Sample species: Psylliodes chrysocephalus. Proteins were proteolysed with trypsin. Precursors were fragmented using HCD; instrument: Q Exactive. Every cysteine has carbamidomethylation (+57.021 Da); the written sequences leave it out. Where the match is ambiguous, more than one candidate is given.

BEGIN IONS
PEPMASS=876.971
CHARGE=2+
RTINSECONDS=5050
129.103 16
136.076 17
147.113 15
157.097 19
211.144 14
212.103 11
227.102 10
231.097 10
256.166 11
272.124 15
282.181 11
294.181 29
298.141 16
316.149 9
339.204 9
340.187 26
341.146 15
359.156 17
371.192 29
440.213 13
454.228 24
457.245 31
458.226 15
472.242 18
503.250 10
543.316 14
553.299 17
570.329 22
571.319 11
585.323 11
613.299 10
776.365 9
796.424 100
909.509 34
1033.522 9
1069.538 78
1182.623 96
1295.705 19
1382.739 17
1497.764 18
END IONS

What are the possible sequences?
VGVDSILCLPELYFK
Certainty: 0.99

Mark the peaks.
| m/z | ion |
|---|---|
| 796.424 | y6 |
| 1182.623 | y9 |
| 1069.538 | y8 |
| 909.509 | y7 |
| 457.245 | y3 |
| 294.181 | y2 |
| 371.192 | b4 |
| 340.187 | int(LPE) |
| 570.329 | y4 |
| 1295.705 | y10 |
| 157.097 | b2 |
| 1497.764 | y12 |
| 136.076 | immonium Y |
| 1382.739 | y11 |
| 359.156 | int(GVDS) |
| 553.299 | b6-H2O |
| 129.103 | a2 |
| 298.141 | int(DSI-H2O) |
| 147.113 | y1 |
| 272.124 | int(GVD) |
| 458.226 | b5 |
| 211.144 | int(LP) |
| 440.213 | b5-H2O |
| 256.166 | b3 |
| 503.250 | int(PELY) |
| 227.102 | int(PE) |
| 316.149 | int(DSI) |

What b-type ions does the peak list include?
b2, b3, b4 and b5.